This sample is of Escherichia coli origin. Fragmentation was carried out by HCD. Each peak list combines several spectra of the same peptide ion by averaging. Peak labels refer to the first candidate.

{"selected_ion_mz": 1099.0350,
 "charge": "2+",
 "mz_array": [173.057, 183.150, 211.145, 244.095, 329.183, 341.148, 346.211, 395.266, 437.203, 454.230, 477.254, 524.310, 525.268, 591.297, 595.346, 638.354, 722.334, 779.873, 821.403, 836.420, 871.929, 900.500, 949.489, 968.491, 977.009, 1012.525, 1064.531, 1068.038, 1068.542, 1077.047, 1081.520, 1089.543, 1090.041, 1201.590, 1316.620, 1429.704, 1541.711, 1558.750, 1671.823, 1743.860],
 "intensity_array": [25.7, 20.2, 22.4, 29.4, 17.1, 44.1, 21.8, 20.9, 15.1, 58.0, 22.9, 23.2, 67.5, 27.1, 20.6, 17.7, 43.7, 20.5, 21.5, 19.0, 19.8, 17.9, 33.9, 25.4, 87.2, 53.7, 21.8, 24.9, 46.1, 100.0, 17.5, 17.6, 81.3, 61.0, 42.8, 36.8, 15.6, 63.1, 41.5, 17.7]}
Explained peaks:
183.150	internal PL-CO
211.145	internal PL
329.183	y3-NH3
346.211	y3
395.266	internal PLAI
437.203	b4-H2O
477.254	y4
524.310	internal PLAIE
591.297	y5
722.334	y6
779.873	y13²⁺
821.403	y7
836.420	y14²⁺
871.929	y15²⁺
968.491	y17-NH3²⁺
977.009	y17²⁺
1012.525	y18²⁺
1064.531	y9
1090.041	precursor-H2O²⁺
1201.590	y10
1316.620	y11
1429.704	y12
1541.711	y13-NH3
1558.750	y13
1671.823	y14
Best hit: E[Carboxy]APLAIELDHDKVMNMQAK (secure, 99%)
Modified residues: carboxylation on E1
Calculated monoisotopic mass: 2196.0555 Da
Explained intensity: 61%
Source protein: Large ribosomal subunit protein bL25 (rplY, P68919)
Protein positions: 35-53
Protein's organism: Escherichia coli